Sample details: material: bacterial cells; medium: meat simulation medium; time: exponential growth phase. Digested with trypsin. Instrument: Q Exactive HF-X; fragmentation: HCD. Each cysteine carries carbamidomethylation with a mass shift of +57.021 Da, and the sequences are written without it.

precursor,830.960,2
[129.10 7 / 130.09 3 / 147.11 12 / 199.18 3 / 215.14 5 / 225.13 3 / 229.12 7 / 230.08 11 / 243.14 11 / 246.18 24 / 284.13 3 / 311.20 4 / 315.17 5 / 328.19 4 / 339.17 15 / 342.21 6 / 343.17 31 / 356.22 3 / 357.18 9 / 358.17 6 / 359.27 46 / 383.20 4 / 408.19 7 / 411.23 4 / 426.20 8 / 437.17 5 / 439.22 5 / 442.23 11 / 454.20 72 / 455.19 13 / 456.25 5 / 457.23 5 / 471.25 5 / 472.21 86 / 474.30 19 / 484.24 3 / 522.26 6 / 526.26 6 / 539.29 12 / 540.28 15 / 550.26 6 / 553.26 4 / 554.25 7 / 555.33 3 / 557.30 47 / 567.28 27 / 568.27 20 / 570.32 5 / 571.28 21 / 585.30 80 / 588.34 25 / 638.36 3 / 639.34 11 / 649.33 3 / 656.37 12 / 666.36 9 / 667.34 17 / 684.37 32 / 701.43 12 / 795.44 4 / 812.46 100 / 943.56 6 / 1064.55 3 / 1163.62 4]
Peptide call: LLDGVVVTNDFNLNK
Estimated confidence: probable
Elemental formula: C74H121N19O24 | Calculated monoisotopic mass: 1659.8832 Da | Cleavages seen: 4 of 14 | Measured neutral mass: 1659.905 Da | Order not shown by the fragments: L1-D3, G4-V5, V7-N14
Assignments: y1 = 147.11, y9 = 1064.55, y10 = 1163.62, b3 = 342.21, y1-NH3 = 130.09, y4-NH3 = 471.25, a2 = 199.18